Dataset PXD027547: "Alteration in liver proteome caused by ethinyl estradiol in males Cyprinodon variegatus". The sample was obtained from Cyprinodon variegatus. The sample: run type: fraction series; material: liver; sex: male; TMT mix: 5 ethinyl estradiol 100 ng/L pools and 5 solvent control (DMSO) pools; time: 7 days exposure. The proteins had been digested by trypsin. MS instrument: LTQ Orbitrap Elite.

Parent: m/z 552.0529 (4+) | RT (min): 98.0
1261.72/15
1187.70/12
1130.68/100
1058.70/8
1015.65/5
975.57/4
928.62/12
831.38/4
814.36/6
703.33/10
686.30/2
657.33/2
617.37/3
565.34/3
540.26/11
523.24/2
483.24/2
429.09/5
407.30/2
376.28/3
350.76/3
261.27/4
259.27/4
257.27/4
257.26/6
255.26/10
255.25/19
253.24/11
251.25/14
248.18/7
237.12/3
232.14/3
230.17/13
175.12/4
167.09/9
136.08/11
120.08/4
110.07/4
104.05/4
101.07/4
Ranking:
1) [TMT6plex]-IK[TMT6plex]LDSDMLQYGGH[Carbamidomethyl]GR, probability 0.75
2) another sequence or form, probability 0.25
Annotation: y1 = 175.12, y2 = 232.14, y4 = 483.24, y5 = 540.26, y6 = 703.33, y7 = 831.38, b2 2+ = 350.76, b3 2+ = 407.30, b4 = 928.62, b5 = 1015.65, b6 = 1130.68, b7 = 1261.72, y5-NH3 = 523.24, y6-NH3 = 686.30, y7-NH3 = 814.36, imm. Q = 101.07, imm. M = 104.05, imm. H = 110.07, imm. Y = 136.08, cleaved tag = 230.17